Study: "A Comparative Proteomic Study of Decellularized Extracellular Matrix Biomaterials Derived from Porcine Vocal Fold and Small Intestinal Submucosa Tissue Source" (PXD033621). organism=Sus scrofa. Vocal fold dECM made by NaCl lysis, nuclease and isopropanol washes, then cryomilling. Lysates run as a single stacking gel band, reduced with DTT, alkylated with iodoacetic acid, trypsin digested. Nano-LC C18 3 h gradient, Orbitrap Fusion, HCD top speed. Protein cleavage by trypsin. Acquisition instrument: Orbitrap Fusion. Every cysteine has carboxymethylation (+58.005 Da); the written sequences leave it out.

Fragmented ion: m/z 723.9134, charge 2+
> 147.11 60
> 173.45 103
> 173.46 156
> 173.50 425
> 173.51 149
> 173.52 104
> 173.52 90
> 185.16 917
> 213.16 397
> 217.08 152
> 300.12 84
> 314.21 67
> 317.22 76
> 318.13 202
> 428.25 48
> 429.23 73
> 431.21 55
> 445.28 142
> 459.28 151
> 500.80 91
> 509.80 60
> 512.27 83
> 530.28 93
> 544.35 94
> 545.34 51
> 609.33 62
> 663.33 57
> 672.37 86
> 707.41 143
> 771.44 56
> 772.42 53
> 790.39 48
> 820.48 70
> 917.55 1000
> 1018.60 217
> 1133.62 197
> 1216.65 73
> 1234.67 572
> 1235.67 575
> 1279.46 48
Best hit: LVTDTPLYVQAVK (99%)
Theoretical neutral mass: 1445.8130 Da; Intensity explained: 81%; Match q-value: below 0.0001; Measured neutral mass: 1445.812 Da; Order not shown by the fragments: L1-V2, A11-V12
Peak identities:
y8	917.55
a2	185.16
y11 isotope	1235.67
y11	1234.67
b2	213.16
y9	1018.60
internal TDT	318.13
y10	1133.62
internal TD	217.08
y8++	459.28
y6	707.41
y4	445.28
y5	544.35
b5	530.28
y9-H2O++	500.80
internal PLYVQA	672.37
internal TDT-H2O	300.12
b5-H2O	512.27
y3	317.22
y11-H2O	1216.65
b4	429.23
y7	820.48
b3	314.21
b6-H2O	609.33
y1	147.11
y9++	509.80
y4-NH3	428.25